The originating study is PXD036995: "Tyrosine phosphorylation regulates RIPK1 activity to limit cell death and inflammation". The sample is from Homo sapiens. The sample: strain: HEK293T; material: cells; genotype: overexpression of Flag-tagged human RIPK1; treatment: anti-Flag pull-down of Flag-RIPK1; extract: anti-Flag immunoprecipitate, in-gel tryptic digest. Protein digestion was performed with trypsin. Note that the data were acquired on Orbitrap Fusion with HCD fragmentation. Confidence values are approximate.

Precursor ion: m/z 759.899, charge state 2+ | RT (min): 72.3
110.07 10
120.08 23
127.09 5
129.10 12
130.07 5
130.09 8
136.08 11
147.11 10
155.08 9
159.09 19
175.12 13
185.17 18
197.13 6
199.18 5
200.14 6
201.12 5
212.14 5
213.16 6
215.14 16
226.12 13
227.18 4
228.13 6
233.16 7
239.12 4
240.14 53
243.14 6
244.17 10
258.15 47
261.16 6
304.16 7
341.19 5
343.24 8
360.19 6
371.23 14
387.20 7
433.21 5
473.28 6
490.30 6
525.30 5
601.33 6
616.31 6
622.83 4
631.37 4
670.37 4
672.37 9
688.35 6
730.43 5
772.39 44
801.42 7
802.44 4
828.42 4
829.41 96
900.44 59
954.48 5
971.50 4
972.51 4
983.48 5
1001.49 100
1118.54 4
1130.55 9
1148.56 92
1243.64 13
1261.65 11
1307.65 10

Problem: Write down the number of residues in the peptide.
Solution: Peptide length = 14 residues.

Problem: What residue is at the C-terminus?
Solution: Arginine, i.e. R.

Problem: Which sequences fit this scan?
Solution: GSLLFTAGPLEEER
Confidence in the match: 99%

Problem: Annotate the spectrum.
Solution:
imm. F: 120.08
int GP-CO: 127.09
int GP: 155.08
y1+: 175.12
int LL-CO: 199.18
int SL: 201.12
int LE-CO: 215.14
int AGP: 226.12
int LL: 227.18
int LF-CO: 233.16
b3-H2O+: 240.14
int LE: 243.14
b3+: 258.15
int LF: 261.16
y2+: 304.16
a4+: 343.24
b4+: 371.23
y3+: 433.21
b6-H2O+: 601.33
b7-H2O+: 672.37
y6+: 772.39
y7+: 829.41
y8+: 900.44
y9-H2O+: 983.48
y9+: 1001.49
y10-H2O+: 1130.55
y10+: 1148.56
y11-H2O+: 1243.64
y11+: 1261.65

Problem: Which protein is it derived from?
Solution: Biliverdin reductase A (BLVRA, P53004), residues 148 to 161.

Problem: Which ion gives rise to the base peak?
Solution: Assignment for m/z 1001.49: y9+, i.e. the last 9 residues (TAGPLEEER), charge 1+.

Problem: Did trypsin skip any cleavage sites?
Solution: No site was missed.

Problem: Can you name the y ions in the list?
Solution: y1, y2, y3, y6, y7, y8, y9, y10 and y11.